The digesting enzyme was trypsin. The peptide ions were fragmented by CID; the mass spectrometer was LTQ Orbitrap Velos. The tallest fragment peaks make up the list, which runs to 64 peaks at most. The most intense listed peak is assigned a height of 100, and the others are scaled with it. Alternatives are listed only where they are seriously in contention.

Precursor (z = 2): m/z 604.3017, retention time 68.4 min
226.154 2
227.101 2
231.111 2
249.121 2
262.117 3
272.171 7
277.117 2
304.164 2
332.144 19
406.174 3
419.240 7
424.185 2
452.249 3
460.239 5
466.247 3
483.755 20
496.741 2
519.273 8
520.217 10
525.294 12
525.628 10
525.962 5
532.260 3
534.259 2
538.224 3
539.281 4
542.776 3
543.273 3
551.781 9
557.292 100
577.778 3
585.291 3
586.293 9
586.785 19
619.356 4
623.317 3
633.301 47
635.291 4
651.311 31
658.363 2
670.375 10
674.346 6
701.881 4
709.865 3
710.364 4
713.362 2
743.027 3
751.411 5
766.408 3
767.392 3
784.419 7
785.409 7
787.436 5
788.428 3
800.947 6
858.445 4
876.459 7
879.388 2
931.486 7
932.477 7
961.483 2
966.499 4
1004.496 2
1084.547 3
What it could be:
1. EFFNLPKPQ[Deamidated]S, probability 0.95
Mods: deamidation on Q9
Share of listed intensity explained: 62%
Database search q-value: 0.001
Residues whose order the peaks leave open: E1-F2, P8-Q9
Interpreted peaks: [(226.15, "internal PK"), (227.10, "internal PQ[Deamidated]"), (249.12, "a2"), (262.12, "internal FN"), (277.12, "b2"), (332.14, "y3"), (406.17, "b3-H2O"), (424.19, "b3"), (452.25, "internal PKPQ[Deamidated]"), (460.24, "y4"), (466.25, "y8^2"), (520.22, "b4-H2O"), (538.22, "b4"), (539.28, "y5-H2O"), (542.78, "b9-H2O^2"), (543.27, "b9-NH3^2"), (551.78, "b9^2"), (557.29, "y5"), (623.32, "a5"), (633.30, "b5-H2O"), (651.31, "b5"), (670.38, "y6"), (766.41, "y7-H2O"), (767.39, "y7-NH3"), (784.42, "y7"), (858.45, "b7-H2O"), (876.46, "b7"), (931.49, "y8"), (1084.55, "b9-H2O")]